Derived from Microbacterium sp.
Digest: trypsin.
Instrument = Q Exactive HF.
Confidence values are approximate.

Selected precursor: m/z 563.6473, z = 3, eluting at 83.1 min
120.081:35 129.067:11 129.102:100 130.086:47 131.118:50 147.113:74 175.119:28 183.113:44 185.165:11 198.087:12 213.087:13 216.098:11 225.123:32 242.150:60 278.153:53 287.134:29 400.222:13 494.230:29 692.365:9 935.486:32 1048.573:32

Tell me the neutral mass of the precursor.
First m/z − 1.00728, then × 3: 1687.920 Da.

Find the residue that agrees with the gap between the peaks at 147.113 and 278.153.
Observed 131.040, residue mass 131.040, matched to methionine (M).

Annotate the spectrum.
y1 at 147.113, y2 at 278.153, y4 at 494.230, y6 at 692.365, y8 at 935.486, y9 at 1048.573, b2 at 242.150, b4 at 400.222, y1-H2O at 129.102, y1-NH3 at 130.086, b2-NH3 at 225.123, internal SQ-H2O at 198.087, internal SQ at 216.098, internal QAS at 287.134

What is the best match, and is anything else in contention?
IQASQLLDKVVSEMK (0.99)

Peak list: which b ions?
b2 and b4.

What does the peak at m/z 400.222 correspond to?
m/z 400.222: b4, the first 4 residues (IQAS), charge 1+.